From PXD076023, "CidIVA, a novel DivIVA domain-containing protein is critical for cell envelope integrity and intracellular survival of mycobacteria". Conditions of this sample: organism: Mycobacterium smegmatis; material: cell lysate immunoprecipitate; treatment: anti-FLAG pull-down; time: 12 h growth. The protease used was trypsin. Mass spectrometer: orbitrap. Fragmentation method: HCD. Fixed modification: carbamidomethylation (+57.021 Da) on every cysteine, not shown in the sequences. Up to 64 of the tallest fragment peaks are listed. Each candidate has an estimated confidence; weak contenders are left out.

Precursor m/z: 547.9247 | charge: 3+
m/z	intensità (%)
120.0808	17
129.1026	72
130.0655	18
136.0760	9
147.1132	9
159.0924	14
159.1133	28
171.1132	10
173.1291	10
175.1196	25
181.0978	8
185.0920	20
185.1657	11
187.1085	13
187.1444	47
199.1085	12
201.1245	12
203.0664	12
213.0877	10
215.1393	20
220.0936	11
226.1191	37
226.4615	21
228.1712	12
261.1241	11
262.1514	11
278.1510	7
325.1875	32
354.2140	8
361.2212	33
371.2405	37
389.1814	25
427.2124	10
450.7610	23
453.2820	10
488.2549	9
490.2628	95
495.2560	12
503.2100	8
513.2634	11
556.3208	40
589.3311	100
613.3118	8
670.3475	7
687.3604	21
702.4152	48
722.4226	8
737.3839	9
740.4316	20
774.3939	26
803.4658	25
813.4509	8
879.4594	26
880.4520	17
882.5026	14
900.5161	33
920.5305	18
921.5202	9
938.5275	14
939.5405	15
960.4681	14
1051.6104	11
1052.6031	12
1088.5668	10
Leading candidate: DPFGHQWSMGQPVR 0.99
Monoisotopic mass: 1640.7518 Da
Matched intensity: 18%
Bonds covered: 7 of 13
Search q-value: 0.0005
Order not fixed by the main ion series: D1-P2, F3-Q6, G10-Q11, P12-V13
Interpreted peaks: 175.1196 (y1+), 371.2405 (y3+), 556.3208 (y5+), 687.3604 (y6+), 774.3939 (y7+), 960.4681 (y8+), 213.0877 (b2+), 354.2140 (y3-NH3+), 185.0920 (a2+), 120.0808 (imm(F)), 159.0924 (imm(W))
Looks chimeric with: KVPQVSTPTLVEVSR/3 at m/z 547.32, with 228.1712 (b2+), 262.1514 (y2+), 361.2212 (y3+), 453.2820 (b4+), 490.2628 (y4+), 589.3311 (y5+), 702.4152 (y6+), 740.4316 (b7+), 803.4658 (y7+), 900.5161 (y8+), 938.5275 (b9+), 1051.6104 (b10+)